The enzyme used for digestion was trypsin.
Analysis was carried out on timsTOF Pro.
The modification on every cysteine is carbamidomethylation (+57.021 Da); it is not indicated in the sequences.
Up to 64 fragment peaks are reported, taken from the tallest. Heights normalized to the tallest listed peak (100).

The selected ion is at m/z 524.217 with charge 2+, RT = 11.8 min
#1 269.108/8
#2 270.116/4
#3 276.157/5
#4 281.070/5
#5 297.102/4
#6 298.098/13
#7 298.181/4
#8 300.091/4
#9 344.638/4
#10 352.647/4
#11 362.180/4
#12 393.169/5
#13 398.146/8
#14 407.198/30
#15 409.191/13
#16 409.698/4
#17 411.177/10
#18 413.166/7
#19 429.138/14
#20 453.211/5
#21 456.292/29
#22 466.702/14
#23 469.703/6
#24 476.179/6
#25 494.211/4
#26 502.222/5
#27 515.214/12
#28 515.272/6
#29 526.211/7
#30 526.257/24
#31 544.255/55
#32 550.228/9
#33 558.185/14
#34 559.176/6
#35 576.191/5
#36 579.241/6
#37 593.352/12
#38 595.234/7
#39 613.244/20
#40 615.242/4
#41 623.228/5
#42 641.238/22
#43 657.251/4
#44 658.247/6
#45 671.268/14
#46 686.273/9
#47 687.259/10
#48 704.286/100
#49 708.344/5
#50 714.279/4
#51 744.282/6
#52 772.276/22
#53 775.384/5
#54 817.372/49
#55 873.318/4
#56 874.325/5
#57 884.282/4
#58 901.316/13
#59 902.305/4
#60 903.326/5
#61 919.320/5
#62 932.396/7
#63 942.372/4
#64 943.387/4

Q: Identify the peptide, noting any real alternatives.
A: DDLCHMEK, high

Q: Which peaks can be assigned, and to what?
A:
* 704.286 = y5
* 544.255 = y4
* 817.372 = y6
* 407.198 = y3
* 641.238 = b5
* 772.276 = b6
* 613.244 = a5
* 429.138 = int CHM
* 466.702 = y7++
* 901.316 = b7
* 409.191 = y6++
* 298.098 = int CH
* 515.214 = prec-H2O++
* 687.259 = y5-NH3
* 686.273 = y5-H2O
* 269.108 = int HM
* 932.396 = y7
* 526.211 = int DLCH
* 744.282 = a6
* 276.157 = y2
* 623.228 = b5-H2O
* 873.318 = a7
* 352.647 = y5++